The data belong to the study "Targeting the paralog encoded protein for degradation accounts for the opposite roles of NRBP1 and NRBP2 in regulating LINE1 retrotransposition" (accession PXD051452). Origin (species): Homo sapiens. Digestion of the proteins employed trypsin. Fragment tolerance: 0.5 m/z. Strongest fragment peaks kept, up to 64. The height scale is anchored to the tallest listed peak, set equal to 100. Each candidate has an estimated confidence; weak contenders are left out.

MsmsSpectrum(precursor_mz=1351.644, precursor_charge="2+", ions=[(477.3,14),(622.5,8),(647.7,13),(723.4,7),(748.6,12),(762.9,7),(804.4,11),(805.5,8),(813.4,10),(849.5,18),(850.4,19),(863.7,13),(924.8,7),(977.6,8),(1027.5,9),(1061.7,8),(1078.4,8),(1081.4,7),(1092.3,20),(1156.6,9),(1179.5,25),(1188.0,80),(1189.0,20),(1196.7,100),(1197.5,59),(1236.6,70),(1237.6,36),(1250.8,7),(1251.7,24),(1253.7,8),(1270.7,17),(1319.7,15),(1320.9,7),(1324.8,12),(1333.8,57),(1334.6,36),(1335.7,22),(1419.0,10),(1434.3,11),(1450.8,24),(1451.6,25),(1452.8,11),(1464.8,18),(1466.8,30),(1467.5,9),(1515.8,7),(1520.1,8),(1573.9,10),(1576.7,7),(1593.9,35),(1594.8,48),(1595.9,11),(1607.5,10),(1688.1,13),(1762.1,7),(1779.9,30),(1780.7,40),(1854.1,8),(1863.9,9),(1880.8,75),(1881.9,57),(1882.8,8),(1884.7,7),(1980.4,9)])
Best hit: no confident match